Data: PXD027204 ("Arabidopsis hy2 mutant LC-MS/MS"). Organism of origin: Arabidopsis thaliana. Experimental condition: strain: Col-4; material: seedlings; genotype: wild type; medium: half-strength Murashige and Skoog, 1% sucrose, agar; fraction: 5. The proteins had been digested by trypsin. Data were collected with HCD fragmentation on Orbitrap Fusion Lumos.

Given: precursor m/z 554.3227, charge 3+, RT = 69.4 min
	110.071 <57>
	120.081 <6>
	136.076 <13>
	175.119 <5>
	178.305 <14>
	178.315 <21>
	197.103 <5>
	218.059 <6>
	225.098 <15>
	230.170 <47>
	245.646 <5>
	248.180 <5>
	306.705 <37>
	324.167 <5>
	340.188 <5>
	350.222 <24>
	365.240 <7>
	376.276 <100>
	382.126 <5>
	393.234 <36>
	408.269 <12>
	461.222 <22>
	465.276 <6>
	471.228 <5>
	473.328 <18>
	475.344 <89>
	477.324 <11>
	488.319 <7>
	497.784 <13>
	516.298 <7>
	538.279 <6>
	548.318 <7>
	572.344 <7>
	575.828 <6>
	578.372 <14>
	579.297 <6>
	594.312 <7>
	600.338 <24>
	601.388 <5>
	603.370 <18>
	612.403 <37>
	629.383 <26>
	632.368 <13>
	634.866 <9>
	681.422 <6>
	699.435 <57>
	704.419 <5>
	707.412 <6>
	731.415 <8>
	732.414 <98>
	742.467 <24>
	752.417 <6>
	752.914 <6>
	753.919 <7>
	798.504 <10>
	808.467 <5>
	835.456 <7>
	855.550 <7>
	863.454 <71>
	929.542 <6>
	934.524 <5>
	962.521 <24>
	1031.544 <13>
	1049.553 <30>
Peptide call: [TMT6plex]-YPIEMVSHVK[TMT6plex] 99%
Formula: C71[13C]8H127N15[15N]2O19S; Mass error: +2.3 ppm; Share of listed intensity explained: 72%; Bond coverage: 8 of 9; Neutral mass: 1659.946 Da; Residues the ladder does not order: P2-I3
Peak annotations: 376.28 (y1); 475.34 (y2); 612.40 (y3); 306.71 (y3(2+)); 699.44 (y4); 350.22 (y4(2+)); 798.50 (y5); 929.54 (y6); 465.28 (y6(2+)); 634.87 (y9(2+)); 393.23 (b1); 603.37 (b3); 732.41 (b4); 863.45 (b5); 962.52 (b6); 1049.55 (b7); 681.42 (y4-H2O); 1031.54 (b7-H2O); 365.24 (a1); 704.42 (a4); 835.46 (a5); 934.52 (a6); 548.32 (p-H2O(3+)); 197.10 (SH-CO internal); 225.10 (SH internal); 324.17 (VSH internal); 340.19 (PIE internal); 471.23 (PIEM internal); 110.07 (imm(H)); 136.08 (imm(Y)); 230.17 (tag ion)